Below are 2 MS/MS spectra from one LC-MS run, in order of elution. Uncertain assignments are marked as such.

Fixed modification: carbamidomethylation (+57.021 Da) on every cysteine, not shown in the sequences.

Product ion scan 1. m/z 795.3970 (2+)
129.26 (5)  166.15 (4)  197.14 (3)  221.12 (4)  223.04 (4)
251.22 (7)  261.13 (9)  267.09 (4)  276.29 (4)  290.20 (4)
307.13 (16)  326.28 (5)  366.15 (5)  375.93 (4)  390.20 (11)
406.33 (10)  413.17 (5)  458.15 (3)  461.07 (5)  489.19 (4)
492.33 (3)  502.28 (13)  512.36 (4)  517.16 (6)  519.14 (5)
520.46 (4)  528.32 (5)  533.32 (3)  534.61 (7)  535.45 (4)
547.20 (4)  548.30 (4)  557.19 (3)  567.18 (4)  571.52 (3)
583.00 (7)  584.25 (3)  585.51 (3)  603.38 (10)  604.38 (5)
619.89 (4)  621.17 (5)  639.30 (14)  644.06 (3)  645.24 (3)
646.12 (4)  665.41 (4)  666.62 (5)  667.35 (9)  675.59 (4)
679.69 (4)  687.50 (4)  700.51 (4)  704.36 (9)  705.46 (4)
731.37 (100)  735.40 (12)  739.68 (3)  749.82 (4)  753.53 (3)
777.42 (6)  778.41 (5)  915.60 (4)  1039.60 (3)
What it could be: {"IHDGQHGGIYVHEK": "55%"}
Ions assigned: 251.22 (b2) | 276.29 (y2) | 366.15 (b3) | 413.17 (y3) | 512.36 (y4) | 533.32 (b5-18) | 915.60 (b9) | 1039.60 (y9)

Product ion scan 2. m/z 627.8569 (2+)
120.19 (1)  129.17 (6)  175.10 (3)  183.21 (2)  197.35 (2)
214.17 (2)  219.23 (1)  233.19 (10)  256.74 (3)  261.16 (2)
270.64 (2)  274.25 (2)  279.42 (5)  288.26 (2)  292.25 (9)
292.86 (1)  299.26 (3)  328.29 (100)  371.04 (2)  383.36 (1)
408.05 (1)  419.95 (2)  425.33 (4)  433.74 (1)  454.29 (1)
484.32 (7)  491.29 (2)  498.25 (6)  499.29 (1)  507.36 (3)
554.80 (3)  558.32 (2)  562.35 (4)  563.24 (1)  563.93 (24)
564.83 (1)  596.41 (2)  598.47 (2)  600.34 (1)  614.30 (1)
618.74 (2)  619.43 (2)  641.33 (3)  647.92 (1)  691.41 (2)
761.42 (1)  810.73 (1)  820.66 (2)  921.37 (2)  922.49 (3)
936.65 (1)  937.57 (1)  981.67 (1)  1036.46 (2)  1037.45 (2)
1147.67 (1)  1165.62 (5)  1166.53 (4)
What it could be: no confident match

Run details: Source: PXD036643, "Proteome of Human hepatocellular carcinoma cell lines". organism=Homo sapiens. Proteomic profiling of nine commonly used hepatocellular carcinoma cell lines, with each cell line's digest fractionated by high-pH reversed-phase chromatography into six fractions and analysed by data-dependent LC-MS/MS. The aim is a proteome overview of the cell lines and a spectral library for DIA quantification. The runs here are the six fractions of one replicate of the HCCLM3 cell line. The sample: run type: fraction series; strain: HCCLM3; material: cultured cells; health: hepatocellular carcinoma; medium: DMEM with 10% fetal bovine serum; extract: whole-cell lysate tryptic peptides, high-pH reversed-phase fractionated; fraction: 3. The digestion used trypsin. The mass spectrometer used was Q Exactive HF, with HCD as the fragmentation method. Fragments were measured at unit resolution, so match them within 0.5 m/z.